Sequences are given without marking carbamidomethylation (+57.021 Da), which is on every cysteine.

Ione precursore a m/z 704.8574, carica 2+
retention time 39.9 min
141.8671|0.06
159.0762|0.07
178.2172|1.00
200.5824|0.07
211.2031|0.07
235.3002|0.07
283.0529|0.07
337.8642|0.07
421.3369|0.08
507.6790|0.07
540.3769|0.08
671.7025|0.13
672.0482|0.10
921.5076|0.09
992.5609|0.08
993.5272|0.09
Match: SAEEAYK[GG]QQIK 80% / SAEEAYKQQIK[GG] 10%
The peaks do not settle the modification site.
Source protein: NF-kappa-B-repressing factor (NKRF, O15226)
Protein's organism: Homo sapiens
Neutral mass: 1407.700 Da
Explained peaks (best match): {"159.0762": "b2", "921.5076": "y6", "992.5609": "y7"}

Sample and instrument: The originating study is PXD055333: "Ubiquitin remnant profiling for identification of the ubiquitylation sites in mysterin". Sample source (organism): Homo sapiens. The sample: strain: HEK293T; material: cells; genotype: mysterin wild type overexpression; extract: K-ε-GG ubiquitin remnant peptide enrichment. Proteins were proteolysed with trypsin. How were the spectra acquired? On Orbitrap Fusion Lumos, using HCD.